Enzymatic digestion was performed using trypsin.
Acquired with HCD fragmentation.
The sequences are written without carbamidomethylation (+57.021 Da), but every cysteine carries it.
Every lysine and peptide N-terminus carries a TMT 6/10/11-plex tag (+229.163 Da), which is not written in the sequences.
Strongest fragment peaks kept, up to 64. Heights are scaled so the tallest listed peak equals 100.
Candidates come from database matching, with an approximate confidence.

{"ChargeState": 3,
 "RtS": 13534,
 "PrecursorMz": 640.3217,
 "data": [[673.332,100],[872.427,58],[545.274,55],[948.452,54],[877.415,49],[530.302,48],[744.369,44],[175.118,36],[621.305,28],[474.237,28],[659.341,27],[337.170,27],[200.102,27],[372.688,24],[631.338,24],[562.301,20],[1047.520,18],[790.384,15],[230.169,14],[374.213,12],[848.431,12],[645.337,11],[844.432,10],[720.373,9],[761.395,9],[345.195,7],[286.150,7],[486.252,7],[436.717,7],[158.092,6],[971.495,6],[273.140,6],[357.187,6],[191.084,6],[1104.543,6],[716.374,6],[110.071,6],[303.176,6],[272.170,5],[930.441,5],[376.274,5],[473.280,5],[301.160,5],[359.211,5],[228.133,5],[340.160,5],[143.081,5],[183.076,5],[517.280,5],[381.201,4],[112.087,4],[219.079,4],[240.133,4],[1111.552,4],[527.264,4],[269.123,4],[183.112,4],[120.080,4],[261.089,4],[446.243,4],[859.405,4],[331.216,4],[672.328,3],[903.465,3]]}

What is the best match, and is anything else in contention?
1. DEAQAQVASMEGVAQR: 99%

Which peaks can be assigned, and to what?
y1 = 175.12 | y2 = 303.18 | y3 = 374.21 | y4 = 473.28 | y5 = 530.30 | y6 = 659.34 | y7 = 790.38 | y8 = 877.42 | y9 = 948.45 | y10 = 1047.52 | b1 = 345.20 | b2 = 474.24 | b3 = 545.27 | b4 = 673.33 | b5 = 744.37 | b6 = 872.43 | b7 = 971.50 | y1-NH3 = 158.09 | y2-NH3 = 286.15 | y3-NH3 = 357.19 | y8-H2O = 859.41 | y9-H2O = 930.44 | b3-H2O = 527.26 | b9-H2O = 1111.55 | a2 = 446.24 | a3 = 517.28 | a4 = 645.34 | a5 = 716.37 | a6 = 844.43 | int. SM-CO = 191.08 | int. AQ = 200.10 | int. SM = 219.08 | int. QV = 228.13 | int. ME = 261.09 | imm(R-NH3) = 112.09 | whole tag = 230.17

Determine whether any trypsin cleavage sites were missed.
No site was missed.